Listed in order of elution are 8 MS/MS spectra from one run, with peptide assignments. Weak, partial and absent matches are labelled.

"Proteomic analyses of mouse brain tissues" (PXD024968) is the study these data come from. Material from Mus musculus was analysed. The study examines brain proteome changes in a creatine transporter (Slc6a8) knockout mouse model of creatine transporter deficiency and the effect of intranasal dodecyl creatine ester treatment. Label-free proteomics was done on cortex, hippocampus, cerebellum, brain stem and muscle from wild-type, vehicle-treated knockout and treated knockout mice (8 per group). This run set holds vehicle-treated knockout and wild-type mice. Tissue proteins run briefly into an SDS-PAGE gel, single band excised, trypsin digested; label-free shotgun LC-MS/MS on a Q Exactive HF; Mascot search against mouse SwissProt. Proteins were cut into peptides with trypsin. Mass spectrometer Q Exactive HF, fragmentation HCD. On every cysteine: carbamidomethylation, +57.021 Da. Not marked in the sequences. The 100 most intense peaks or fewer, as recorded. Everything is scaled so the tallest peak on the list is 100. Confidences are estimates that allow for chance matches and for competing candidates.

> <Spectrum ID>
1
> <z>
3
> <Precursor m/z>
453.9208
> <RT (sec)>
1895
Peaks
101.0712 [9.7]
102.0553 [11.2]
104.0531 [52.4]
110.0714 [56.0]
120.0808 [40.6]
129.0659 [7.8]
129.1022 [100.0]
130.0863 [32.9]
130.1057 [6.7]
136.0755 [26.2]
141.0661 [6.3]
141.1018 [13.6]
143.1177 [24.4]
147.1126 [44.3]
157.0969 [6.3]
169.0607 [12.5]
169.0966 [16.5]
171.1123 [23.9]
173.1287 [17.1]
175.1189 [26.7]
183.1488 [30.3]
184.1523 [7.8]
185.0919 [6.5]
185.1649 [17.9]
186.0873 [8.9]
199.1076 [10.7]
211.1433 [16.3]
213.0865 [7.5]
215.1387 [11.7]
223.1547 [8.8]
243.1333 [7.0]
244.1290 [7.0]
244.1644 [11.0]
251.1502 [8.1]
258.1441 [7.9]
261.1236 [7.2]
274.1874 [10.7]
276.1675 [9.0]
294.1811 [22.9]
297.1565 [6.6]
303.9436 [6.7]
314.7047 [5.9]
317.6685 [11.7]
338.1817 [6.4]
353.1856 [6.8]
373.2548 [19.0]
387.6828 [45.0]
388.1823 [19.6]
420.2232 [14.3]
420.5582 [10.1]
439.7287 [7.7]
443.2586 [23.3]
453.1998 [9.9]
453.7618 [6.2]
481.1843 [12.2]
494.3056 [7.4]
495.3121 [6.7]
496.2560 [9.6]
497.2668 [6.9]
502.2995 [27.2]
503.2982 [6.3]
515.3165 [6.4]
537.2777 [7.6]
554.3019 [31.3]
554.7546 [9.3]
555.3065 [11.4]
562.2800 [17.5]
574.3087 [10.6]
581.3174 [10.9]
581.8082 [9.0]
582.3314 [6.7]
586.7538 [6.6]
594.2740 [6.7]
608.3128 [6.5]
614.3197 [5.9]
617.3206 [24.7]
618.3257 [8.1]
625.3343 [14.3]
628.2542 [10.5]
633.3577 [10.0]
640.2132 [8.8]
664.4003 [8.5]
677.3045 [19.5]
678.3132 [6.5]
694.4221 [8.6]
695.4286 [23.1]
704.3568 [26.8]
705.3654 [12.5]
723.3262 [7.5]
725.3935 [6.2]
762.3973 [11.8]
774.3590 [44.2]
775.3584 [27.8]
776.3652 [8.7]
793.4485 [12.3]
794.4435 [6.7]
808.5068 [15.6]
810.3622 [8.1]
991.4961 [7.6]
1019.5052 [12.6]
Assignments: y(1) +R 175.12; y(2) +V 274.19; y(3) +V 373.25; y(4) +E 502.30; y(5) +D 617.32; y(6) +S 704.36; y(9) +DSL 1019.51; y(10)++ +K 574.31; a(2) 185.16; immonium E 102.06; y(4) isotope 503.30; y(5) isotope 618.33; y(6) isotope 705.37
Best hit: IVKDSLSDEVVR (probable, 90%)
Elemental formula: C58H102N16O21 | Theoretical neutral mass: 1358.7405 Da | Mass error: +0.0 ppm | Matched intensity: 14% | Organism: Mus musculus | Precursor neutral mass: 1358.741 Da

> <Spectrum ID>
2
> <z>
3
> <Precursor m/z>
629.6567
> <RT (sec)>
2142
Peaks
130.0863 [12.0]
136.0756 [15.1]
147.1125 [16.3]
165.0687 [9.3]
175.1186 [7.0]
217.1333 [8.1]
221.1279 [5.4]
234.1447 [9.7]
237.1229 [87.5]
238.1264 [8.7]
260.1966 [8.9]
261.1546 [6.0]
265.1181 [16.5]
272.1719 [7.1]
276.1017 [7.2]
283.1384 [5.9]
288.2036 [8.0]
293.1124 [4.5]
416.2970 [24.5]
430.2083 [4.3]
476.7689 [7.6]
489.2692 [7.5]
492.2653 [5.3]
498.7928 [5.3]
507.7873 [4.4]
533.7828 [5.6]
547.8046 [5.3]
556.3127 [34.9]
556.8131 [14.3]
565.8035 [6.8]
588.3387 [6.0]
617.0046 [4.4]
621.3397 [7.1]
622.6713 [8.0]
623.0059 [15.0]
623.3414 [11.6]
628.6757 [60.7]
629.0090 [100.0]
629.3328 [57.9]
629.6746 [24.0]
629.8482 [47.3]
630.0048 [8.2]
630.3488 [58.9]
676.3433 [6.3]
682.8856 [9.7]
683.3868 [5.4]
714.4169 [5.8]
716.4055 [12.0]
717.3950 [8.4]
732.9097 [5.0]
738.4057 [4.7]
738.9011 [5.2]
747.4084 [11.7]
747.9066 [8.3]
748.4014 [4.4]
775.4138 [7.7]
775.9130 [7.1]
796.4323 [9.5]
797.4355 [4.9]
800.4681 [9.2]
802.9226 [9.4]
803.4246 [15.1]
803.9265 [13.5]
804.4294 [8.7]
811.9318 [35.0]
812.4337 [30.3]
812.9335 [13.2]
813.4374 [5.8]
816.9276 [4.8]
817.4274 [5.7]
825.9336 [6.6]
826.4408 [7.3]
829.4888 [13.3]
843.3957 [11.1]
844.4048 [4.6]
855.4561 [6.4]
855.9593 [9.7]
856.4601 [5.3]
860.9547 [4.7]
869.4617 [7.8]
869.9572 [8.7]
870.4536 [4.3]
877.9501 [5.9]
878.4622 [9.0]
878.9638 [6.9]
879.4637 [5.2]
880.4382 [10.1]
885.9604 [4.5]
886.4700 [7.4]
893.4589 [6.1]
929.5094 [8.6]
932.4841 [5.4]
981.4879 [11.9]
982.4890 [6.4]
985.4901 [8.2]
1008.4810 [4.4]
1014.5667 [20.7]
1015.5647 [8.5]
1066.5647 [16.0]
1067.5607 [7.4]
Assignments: y(1) +K 147.11; y(2) +L 260.20; y(7) 800.47; y(8) +E 929.51; y(9) +H 1066.56; y(9)++ 533.78; y(12)++ +GLK 682.89; y(13)++ +E 747.41; y(14)++ +E 811.93; y(15)++ +Y 893.46; b(2) +TY 265.12; y(1)-NH3 130.09; y(13)-H2O++ 738.41; y(13)-NH3++ 738.90; y(14)-H2O++ 802.92; y(14)-NH3++ 803.42; a(2) 237.12; immonium Y 136.08; a(2) isotope 238.13; y(12)++ isotope 683.39; y(13)++ isotope 747.91; y(13)++ 2nd isotope 748.40; y(14)-NH3++ isotope 803.93; y(14)-NH3++ 2nd isotope 804.43; y(14)++ isotope 812.43; y(14)++ 2nd isotope 812.93; y(14)++ 3rd isotope 813.44; y(9) isotope 1067.56
Best hit: TYEEGLKHEANNLQLK (secure, 99%)
Elemental formula: C82H131N23O28 | Theoretical neutral mass: 1885.9534 Da | Mass error: -2.7 ppm | Matched intensity: 31% | Organism: Mus musculus | Precursor neutral mass: 1885.948 Da
Likely interfering peptide: FPGQLNADLRK (2+, m/z 629.85): y(3) 416.30; b(4) 430.21; y(6) 716.41; y(7) 829.49; b(8) 843.40; y(9) 1014.57

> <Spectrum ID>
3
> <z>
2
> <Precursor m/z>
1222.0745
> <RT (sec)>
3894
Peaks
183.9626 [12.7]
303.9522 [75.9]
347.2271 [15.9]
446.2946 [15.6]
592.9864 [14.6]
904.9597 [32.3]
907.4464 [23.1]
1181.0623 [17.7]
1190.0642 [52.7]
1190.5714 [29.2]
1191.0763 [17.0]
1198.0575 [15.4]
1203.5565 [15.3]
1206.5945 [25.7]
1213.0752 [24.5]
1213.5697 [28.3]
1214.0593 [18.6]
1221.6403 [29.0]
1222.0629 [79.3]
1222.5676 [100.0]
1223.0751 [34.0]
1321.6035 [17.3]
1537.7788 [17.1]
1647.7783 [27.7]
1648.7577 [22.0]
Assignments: y(3) +ISK 347.23; y(4) +V 446.29; y(8) 907.45; y(11) +DLA 1206.59; precursor-H2O++ 1213.08; precursor-H2O++ isotope 1213.57
Best hit: EKSEMKM(+15.99)EIDDLASNMEVISK (outside chance, 30%) / EKSEM(+15.99)KMEIDDLASNMEVISK (outside chance, 25%)
The doubt is over which residue is modified.
Precursor neutral mass: 2442.134 Da

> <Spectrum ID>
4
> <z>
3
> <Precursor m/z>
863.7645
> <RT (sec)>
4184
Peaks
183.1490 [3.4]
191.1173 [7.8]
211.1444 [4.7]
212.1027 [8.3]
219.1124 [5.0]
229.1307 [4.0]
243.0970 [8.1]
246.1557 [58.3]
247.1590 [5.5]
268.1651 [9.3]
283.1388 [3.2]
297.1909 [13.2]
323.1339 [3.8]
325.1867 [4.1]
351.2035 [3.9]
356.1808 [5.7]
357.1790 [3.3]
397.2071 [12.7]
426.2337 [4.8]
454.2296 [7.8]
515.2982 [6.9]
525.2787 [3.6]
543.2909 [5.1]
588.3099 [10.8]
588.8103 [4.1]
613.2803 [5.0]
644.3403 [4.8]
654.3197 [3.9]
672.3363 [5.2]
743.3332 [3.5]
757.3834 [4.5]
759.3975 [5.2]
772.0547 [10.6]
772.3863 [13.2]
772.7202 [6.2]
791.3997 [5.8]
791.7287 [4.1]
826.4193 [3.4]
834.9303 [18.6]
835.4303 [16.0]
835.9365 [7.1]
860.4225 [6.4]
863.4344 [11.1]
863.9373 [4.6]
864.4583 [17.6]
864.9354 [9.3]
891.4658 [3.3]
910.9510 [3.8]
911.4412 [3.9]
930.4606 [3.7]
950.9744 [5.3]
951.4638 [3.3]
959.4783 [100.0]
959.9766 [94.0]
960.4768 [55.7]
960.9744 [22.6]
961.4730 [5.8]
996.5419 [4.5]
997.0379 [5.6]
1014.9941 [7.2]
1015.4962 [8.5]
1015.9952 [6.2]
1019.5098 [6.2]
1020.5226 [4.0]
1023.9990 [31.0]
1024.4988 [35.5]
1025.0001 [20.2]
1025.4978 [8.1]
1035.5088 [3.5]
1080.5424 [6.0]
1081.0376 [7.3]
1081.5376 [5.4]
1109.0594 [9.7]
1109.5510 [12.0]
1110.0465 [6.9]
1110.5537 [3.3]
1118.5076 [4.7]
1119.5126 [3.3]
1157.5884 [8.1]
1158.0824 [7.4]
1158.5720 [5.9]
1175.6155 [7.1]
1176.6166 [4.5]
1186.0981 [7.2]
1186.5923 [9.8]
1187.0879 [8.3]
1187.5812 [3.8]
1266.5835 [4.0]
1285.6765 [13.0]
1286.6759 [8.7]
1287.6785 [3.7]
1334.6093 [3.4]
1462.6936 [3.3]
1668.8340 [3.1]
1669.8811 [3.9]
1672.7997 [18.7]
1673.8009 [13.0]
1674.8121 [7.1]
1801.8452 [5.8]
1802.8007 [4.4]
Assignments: y(2) +AR 246.16; y(9) 1019.51; y(10) +R 1175.62; y(10)++ 588.31; y(15)++ 860.42; y(16)++ +T 910.95; y(17)++ +P 959.48; y(18)++ +E 1024.00; y(19)++ +L 1080.54; y(20)++ +G 1109.06; y(21)++ +P 1157.59; y(21)+++ 772.05; y(22)++ +G 1186.10; b(2) +AF 219.11; b(6) 543.29; b(7) +E 672.34; y(2)-NH3 229.13; y(17)-NH3++ 950.97; y(18)-H2O++ 1014.99; b(6)-H2O 525.28; b(7)-H2O 654.32; a(2) 191.12; a(6) 515.30; a(7) 644.34; int GPG 212.10; int PGL 268.17; int GPGL 325.19; int PGLE 397.21; y(2) isotope 247.16; y(10)++ isotope 588.81; y(21)+++ isotope 772.39; y(21)+++ 2nd isotope 772.72; y(17)++ isotope 959.98; y(17)++ 2nd isotope 960.48; y(17)++ 3rd isotope 960.97; y(18)-H2O++ isotope 1015.50; y(18)-H2O++ 2nd isotope 1016.00; y(18)++ isotope 1024.50; y(18)++ 2nd isotope 1025.00; y(18)++ 3rd isotope 1025.50; y(19)++ isotope 1081.04; y(19)++ 2nd isotope 1081.54; y(21)++ isotope 1158.08; y(10) isotope 1176.62; y(22)++ isotope 1186.59; y(22)++ 2nd isotope 1187.09; y(22)++ 3rd isotope 1187.58
Best hit: AFGPGLEPTGCIVDRPAEFTIDAR (secure, 99%)
Elemental formula: C114H177N31O36S | Theoretical neutral mass: 2588.2693 Da | Mass error: +0.9 ppm | Matched intensity: 67% | Organism: Mus musculus | Precursor neutral mass: 2588.272 Da

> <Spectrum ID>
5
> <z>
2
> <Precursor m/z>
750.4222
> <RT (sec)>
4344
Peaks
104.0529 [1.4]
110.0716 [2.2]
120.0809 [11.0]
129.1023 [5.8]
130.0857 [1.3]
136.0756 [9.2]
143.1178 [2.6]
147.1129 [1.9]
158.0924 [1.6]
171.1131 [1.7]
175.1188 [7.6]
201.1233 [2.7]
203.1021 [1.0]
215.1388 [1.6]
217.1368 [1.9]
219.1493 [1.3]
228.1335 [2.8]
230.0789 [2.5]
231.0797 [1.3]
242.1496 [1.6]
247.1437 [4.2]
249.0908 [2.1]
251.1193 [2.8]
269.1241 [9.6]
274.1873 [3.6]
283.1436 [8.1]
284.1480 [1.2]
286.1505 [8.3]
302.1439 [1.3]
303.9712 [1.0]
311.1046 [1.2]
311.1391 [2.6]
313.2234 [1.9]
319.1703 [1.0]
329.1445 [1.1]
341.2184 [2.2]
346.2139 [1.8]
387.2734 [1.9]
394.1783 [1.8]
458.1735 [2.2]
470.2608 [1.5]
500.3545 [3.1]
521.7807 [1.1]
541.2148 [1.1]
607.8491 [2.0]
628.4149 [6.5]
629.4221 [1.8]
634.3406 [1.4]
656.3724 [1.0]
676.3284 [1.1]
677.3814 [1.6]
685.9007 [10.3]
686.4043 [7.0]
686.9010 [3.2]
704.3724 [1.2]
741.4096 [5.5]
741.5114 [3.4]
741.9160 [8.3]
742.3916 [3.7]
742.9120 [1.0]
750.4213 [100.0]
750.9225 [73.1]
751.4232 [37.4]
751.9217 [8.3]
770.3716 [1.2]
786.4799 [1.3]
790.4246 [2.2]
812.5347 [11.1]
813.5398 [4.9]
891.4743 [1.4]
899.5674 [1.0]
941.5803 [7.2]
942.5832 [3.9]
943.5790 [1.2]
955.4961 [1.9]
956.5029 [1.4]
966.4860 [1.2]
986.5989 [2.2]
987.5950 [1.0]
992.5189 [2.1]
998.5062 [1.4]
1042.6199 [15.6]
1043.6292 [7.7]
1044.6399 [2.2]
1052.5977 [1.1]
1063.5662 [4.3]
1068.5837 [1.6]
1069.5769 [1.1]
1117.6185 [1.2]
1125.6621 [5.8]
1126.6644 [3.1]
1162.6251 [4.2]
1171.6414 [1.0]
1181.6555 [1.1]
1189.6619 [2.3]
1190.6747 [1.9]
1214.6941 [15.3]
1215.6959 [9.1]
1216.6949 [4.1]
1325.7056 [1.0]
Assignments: y(1) +R 175.12; y(3) +GS 319.17; y(7) 786.48; y(8) +L 899.57; y(9) +S 986.60; y(11) +PM 1214.69; y(11)++ 607.85; y(12)++ +R 685.90; b(2) +ER 286.15; b(8) 955.50; b(9) +L 1068.58; b(10) +L 1181.66; b(12) +GS 1325.71; y(1)-NH3 158.09; y(3)-NH3 302.14; y(6)-NH3 656.37; y(12)-NH3++ 677.38; b(2)-NH3 269.12; precursor-H2O++ 741.41; precursor-NH3++ 741.92; precursor++ 750.42; immonium M 104.05; y(12)++ isotope 686.40; y(12)++ 2nd isotope 686.90; precursor++ isotope 750.92; precursor++ 2nd isotope 751.42; precursor++ 3rd isotope 751.92; b(8) isotope 956.50; y(9) isotope 987.60; y(11) isotope 1215.70; y(11) 2nd isotope 1216.69
Best hit: ERPMSLLQLLGSR (secure, 99%)
Elemental formula: C64H114N20O19S | Theoretical neutral mass: 1498.8290 Da | Mass error: +0.6 ppm | Matched intensity: 61% | Organism: Mus musculus | Precursor neutral mass: 1498.830 Da

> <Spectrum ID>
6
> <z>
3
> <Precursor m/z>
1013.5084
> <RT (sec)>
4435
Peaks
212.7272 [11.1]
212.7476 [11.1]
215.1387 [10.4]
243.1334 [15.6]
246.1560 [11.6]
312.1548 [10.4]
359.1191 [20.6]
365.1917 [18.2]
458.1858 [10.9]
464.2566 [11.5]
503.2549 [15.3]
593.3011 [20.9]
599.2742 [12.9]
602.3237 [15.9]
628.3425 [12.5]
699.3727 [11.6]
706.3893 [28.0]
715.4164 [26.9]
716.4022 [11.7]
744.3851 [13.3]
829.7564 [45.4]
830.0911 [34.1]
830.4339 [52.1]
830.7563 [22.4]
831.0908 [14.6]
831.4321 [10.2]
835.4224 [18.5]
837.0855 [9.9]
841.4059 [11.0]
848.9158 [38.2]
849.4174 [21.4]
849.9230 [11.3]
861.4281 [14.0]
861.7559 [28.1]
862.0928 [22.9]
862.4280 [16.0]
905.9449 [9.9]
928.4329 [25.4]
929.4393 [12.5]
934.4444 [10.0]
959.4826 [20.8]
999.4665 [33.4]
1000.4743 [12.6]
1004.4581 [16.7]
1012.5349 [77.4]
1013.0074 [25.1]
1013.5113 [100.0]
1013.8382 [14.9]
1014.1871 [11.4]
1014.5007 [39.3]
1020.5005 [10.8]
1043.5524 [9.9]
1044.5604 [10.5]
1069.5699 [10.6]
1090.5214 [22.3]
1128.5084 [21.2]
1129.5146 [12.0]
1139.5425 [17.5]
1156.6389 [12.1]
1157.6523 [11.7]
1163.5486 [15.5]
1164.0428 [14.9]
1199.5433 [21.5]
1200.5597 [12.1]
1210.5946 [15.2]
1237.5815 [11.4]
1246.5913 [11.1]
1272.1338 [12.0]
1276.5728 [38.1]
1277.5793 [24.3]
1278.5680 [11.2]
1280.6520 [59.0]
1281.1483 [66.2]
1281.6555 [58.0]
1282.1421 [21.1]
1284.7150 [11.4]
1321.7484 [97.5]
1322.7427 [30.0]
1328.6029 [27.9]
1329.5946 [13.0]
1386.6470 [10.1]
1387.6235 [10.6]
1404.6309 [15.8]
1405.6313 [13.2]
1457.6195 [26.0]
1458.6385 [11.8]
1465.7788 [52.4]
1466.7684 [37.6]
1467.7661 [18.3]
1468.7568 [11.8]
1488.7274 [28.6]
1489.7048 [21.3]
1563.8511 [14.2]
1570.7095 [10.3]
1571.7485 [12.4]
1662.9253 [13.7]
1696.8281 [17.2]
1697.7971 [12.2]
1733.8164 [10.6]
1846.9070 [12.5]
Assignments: y(5) 599.27; y(7) +LE 841.41; y(8) +S 928.43; y(9) +A 999.47; y(10) +E 1128.51; y(11) +A 1199.54; y(12) +E 1328.60; y(13) +E 1457.62; y(14) +L 1570.71; b(6) 699.37; b(9) +KLE 1069.57; b(14)-H2O 1563.85; b(23)-NH3++ 1280.65; y(8) isotope 929.44; y(9) isotope 1000.47; y(10) isotope 1129.51; b(23)-NH3++ isotope 1281.15; b(23)-NH3++ 2nd isotope 1281.66
Best hit: KQLEAEKLELQSALEEAEASLEHEEGK (probable, 90%)
Elemental formula: C129H212N34O50 | Theoretical neutral mass: 3037.5092 Da | Mass error: -1.9 ppm | Matched intensity: 21% | Organism: Mus musculus | Precursor neutral mass: 3037.503 Da

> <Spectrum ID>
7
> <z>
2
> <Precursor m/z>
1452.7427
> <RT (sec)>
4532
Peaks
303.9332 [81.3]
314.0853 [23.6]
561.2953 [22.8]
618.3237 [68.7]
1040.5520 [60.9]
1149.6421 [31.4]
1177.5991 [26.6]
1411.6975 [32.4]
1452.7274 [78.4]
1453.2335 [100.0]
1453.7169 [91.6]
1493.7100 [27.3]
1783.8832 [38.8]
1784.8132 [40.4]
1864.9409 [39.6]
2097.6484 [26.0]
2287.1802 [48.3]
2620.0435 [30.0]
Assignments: y(4) 561.30; y(5) +G 618.32; y(16) 1864.94; b(10) 1040.55; b(11) +H 1177.60; b(13) +YA 1411.70; b(17) 1783.88; b(21) 2287.18; precursor++ 1452.73; precursor++ isotope 1453.23
Best hit: GKAEAHFSLVHYAGTVDYNIIGWLDK (uncertain, 60%)
Precursor neutral mass: 2903.471 Da

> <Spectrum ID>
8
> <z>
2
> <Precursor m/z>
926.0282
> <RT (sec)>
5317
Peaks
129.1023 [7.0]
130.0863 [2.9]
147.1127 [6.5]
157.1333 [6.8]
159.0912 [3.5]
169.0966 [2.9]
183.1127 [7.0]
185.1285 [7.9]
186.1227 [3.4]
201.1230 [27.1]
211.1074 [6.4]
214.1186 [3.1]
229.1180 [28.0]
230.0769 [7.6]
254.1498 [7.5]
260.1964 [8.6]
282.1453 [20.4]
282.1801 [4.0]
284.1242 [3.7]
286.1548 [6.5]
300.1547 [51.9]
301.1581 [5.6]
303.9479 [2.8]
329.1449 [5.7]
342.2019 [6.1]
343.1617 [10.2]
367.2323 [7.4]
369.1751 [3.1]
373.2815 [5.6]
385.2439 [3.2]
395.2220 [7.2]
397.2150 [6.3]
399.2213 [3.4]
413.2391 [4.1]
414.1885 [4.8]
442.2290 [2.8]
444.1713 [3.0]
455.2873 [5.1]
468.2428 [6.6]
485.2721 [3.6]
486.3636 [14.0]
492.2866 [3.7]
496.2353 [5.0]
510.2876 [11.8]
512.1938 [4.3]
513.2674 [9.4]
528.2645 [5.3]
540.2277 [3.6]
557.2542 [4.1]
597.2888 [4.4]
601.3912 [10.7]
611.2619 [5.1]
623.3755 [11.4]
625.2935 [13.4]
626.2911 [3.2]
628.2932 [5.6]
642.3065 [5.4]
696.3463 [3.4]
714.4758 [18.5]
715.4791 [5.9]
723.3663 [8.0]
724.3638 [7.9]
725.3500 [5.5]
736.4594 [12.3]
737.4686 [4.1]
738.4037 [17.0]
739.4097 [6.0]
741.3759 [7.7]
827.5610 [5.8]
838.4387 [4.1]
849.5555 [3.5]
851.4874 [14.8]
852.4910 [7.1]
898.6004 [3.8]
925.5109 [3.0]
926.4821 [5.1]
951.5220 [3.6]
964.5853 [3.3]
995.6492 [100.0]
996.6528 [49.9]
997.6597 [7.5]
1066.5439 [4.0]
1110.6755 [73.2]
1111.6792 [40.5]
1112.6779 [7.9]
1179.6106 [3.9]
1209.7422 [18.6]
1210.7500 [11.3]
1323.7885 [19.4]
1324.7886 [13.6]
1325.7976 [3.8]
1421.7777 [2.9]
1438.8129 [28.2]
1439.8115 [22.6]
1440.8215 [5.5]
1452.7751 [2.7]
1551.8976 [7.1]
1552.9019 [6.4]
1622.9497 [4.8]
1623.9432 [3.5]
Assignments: y(1) +K 147.11; y(2) +I 260.20; y(3) +I 373.28; y(4) +L 486.36; y(5) +D 601.39; y(6) +L 714.48; y(7) +I 827.56; y(8) +A 898.60; y(9) +P 995.65; y(10) +D 1110.68; y(11) +V 1209.74; y(12) +N 1323.79; y(13) +D 1438.81; y(14) +L 1551.90; y(15) +A 1622.95; b(2) +EV 229.12; b(3) +A 300.15; b(4) +L 413.24; b(5) +D 528.26; b(6) +N 642.31; b(7) +V 741.38; y(1)-H2O 129.10; y(1)-NH3 130.09; y(13)-NH3 1421.78; b(2)-H2O 211.11; b(3)-H2O 282.15; b(7)-H2O 723.37; a(2) 201.12; a(4) 385.24; int AL-CO 157.13; int PA 169.10; int AL 185.13; int NV-CO 186.12; int NV 214.12; int DN 230.08; int PAI 282.18; int DPA 284.12; int DNV 329.14; int ILD 342.20; int LDN 343.16; int VALD 399.22; int LDNV 442.23; int DNVD 444.17; int ILDL 455.29; int PAILDL 623.38; b(3) isotope 301.16; y(6) isotope 715.48; y(9) isotope 996.65; y(9) 2nd isotope 997.66; y(10) isotope 1111.68; y(10) 2nd isotope 1112.68; y(11) isotope 1210.75; y(12) isotope 1324.79; y(12) 2nd isotope 1325.80; y(13) isotope 1439.81; y(13) 2nd isotope 1440.82; y(14) isotope 1552.90; y(15) isotope 1623.94
Best hit: EVALDNVDPAILDLIIK (secure, 99%)
Elemental formula: C84H143N19O27 | Theoretical neutral mass: 1850.0401 Da | Mass error: +1.0 ppm | Matched intensity: 76% | Organism: Mus musculus | Precursor neutral mass: 1850.042 Da